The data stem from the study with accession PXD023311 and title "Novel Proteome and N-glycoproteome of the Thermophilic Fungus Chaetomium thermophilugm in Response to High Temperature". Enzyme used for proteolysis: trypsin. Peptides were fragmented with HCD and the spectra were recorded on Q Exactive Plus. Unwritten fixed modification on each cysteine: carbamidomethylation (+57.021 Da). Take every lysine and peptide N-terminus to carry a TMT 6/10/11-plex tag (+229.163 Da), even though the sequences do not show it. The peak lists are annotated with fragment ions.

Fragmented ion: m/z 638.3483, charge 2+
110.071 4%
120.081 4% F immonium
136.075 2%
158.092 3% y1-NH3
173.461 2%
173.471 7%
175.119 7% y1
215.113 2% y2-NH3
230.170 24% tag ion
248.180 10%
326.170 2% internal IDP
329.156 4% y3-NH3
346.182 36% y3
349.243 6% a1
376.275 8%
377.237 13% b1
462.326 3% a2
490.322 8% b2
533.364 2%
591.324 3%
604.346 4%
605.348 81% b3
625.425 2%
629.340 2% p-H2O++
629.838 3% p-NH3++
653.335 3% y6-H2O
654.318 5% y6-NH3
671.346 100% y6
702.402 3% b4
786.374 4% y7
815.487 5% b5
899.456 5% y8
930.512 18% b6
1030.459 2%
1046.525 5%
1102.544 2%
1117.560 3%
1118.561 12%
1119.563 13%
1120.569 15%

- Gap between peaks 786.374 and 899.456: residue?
  With a residue mass of 113.084, leucine or isoleucine (L/I) matches the gap of 113.082.

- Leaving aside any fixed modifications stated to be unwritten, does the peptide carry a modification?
  No modifications to list.

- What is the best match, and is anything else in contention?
  FIDPLDNGR
Certainty: 0.99

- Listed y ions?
  y1, y3, y6, y7 and y8.